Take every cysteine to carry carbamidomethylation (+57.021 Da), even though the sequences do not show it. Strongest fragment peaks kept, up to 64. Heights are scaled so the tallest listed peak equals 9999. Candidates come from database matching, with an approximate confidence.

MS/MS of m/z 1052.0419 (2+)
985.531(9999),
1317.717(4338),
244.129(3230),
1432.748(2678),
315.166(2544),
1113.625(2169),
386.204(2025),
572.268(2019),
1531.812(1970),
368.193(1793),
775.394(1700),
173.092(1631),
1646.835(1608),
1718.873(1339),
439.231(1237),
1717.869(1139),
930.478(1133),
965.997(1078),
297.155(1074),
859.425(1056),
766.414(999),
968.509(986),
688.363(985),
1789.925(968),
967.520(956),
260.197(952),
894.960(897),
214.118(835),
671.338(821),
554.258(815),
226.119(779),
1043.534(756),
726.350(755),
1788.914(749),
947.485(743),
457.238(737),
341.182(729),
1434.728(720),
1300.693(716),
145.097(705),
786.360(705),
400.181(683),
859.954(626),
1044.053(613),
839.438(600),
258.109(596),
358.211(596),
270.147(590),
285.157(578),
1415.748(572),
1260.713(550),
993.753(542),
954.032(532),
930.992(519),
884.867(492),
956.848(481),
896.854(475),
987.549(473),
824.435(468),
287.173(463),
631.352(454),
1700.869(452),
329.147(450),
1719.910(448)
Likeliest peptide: TAAAAADVN(deam)GFKPLSGNEQLK [confident, 99%]
Formula: C91H147N25O32; Error: +2.3 ppm; Share of listed intensity explained: 82%; Cleavages seen: 13 of 20; Protein match: OTU domain-containing protein 4 (OTUD4, Q01804); Protein positions: 213-233; Protein's organism: Homo sapiens; Precursor neutral mass: 2102.069 Da; Order not fixed by the main ion series: T1-A2, G10-F11, P13-L14, G16-Q19, L20-K21
Peak labels: a2 145.097, b2 173.092, int. AAA 214.118, b3-H2O 226.119, b3 244.129, int. EQ 258.109, y2 260.197, int. AAAA 285.157, a4 287.173, b4-H2O 297.155, b4 315.166, int. AAAD 329.147, a5 358.211, b5-H2O 368.193, b5 386.204, b6-H2O 439.231, b6 457.238, b7-H2O 554.258, b7 572.268, b8 671.338, y6 688.363, y14^2 766.414, y7 775.394, b9 786.360, y17^2 894.960, y18^2 930.478, y19^2 965.997, y9-H2O 967.520, y9-NH3 968.509, y9 985.531, precursor-NH3^2 1043.534, y10 1113.625, y12-NH3 1300.693, y12 1317.717, y13 1432.748, y14 1531.812, y15 1646.835, y16 1717.869, y16 iso1 1718.873, y17 1788.914, y17 iso1 1789.925

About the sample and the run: The analysed material came from Homo sapiens. Recorded for this sample: strain: HEK293T; material: cells; treatment: paclitaxel (mitotic arrest); time: mitosis; medium: DMEM with 10% fetal bovine serum; extract: anti-FLAG immunoprecipitation, in-gel digest. Digestion of the proteins employed trypsin. The peptide ions were fragmented by HCD; the mass spectrometer was Q Exactive HF.